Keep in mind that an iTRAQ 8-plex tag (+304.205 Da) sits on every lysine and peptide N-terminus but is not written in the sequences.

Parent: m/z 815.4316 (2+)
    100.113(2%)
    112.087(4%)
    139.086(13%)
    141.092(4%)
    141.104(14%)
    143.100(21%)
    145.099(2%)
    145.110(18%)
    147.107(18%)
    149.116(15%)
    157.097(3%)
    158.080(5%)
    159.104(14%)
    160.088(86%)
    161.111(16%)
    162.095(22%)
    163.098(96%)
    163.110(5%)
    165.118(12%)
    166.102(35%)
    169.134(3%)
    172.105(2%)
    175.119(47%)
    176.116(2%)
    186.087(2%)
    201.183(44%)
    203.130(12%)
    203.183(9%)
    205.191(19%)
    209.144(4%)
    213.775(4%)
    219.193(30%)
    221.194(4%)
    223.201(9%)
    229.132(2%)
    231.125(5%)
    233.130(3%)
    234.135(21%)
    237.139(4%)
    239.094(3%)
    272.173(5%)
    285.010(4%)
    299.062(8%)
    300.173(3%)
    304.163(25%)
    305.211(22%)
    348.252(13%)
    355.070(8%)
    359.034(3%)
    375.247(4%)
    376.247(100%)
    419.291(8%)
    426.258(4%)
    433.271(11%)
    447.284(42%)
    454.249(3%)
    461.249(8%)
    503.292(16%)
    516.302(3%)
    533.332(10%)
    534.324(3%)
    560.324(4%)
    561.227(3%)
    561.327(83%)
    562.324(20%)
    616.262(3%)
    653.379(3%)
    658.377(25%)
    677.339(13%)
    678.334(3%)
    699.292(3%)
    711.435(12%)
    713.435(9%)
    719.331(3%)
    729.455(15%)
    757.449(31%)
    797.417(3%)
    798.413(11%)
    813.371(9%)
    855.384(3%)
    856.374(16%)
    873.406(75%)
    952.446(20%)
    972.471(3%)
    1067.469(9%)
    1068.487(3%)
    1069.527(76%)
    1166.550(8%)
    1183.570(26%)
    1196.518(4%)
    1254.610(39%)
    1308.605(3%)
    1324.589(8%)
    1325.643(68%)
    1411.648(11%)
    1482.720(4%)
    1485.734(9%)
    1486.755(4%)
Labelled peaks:
376.247	b1
561.327	b3
1069.527	y10
873.406	y8
175.119	y1
447.284	b2
1254.610	y12
757.449	b5
1183.570	y11
304.163	y2
658.377	b4
305.211	cleaved tag
856.374	y8-17
729.455	a5
348.252	a1
533.332	a3
419.291	a2
1166.550	y11-17
112.087	imm(R-17)
855.384	y8-18
719.331	y6
972.471	y9
186.087	int(AN)
Likeliest peptide: AANPVPGTGQEER (prob. 99%)
Formula: C61[13C]7H112N21[15N]O24 | Mass error: +3.8 ppm | Intensity explained: 43% | Source protein: G kinase anchoring protein 1 (A0A3Q1FQS1) | Position in protein: 221-233 | Species: Acanthochromis polyacanthus

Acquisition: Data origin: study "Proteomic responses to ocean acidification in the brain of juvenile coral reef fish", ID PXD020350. The specimen is from Acanthochromis polyacanthus. Recorded for this sample: material: whole brain; time: juvenile, 5 weeks old; extract: protein, tryptic peptides, SCX fractionated; mixed channels: control and elevated CO2 (short-term, long-term, inter-generational) for sensitive and tolerant parental phenotypes. Protease: trypsin. Spectra were acquired on Q Exactive HF.